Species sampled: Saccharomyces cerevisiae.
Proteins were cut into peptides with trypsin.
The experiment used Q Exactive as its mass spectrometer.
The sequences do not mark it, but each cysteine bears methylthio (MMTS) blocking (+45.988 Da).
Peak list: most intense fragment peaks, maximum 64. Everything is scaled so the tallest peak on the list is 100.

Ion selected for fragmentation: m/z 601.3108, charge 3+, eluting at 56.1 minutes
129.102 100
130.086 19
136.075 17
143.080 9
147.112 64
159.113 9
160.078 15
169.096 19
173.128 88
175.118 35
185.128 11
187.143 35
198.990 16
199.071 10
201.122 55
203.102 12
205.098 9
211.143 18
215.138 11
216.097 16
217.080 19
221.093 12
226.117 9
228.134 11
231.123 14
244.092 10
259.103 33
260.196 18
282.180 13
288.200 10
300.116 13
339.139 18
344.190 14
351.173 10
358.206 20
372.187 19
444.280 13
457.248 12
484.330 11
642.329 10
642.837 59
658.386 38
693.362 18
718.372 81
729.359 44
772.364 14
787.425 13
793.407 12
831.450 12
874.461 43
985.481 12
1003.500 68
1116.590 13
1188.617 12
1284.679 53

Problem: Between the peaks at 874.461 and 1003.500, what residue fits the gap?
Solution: Peak-to-peak difference 129.039; matches glutamate (E), residue mass 129.043.

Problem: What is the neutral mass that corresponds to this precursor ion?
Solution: 1800.911 Da, the result of (m/z minus 1.00728) times 3.

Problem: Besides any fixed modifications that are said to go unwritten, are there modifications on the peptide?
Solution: No, none.

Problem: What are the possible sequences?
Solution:
#1 LSSETPALESEGPQTKK	99%

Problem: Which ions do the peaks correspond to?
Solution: 147.112: y1, 658.386: y6, 787.425: y7, 874.461: y8, 1003.500: y9, 1116.590: y10, 1284.679: y12, 642.837: y12(2+), 693.362: y13(2+), 201.122: b2, 129.102: y1-H2O, 130.086: y1-NH3, 985.481: y9-H2O, 173.128: a2, 169.096: int. PA, 185.128: int. AL, 199.071: int. SE-H2O, 217.080: int. SE, 226.117: int. PQ, 282.180: int. PAL, 358.206: int. QTK

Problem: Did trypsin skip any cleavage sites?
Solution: 1 missed, following K16.